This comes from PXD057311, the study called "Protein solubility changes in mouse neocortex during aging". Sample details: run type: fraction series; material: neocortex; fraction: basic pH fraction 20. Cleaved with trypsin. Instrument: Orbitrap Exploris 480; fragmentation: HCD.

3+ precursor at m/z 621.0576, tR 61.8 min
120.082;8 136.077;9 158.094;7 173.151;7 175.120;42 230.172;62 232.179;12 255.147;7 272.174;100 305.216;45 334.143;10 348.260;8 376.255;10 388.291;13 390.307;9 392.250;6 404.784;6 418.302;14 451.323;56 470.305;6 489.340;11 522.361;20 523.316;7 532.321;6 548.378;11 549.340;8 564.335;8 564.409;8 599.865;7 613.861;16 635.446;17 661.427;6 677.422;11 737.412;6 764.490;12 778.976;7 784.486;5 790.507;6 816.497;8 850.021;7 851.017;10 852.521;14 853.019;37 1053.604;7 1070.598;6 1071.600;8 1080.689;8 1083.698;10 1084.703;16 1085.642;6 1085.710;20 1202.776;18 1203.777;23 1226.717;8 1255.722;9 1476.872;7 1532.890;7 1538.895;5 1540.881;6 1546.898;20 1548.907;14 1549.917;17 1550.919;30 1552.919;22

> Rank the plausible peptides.
* [TMTpro]-AK[TMTpro]MSAELAK[TMTpro] (99%)

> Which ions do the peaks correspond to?
mz,ion
451.323,y1
305.216,tag ion
522.361,y2
635.446,y3
613.861,b6^2+
764.490,y4
376.255,b1
348.260,a1
1226.717,b6
549.340,b5^2+
1053.604,y7
404.784,b2^2+
470.305,b3^2+

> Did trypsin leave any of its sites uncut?
1, located after K2.

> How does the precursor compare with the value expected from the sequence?
The calculated m/z equals 621.0514; accordingly, the error equals +9.9 ppm.

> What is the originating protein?
La-related protein 1 (Larp1, Q6ZQ58), residues 646 to 654.

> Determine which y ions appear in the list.
y1, y2, y3, y4 and y7.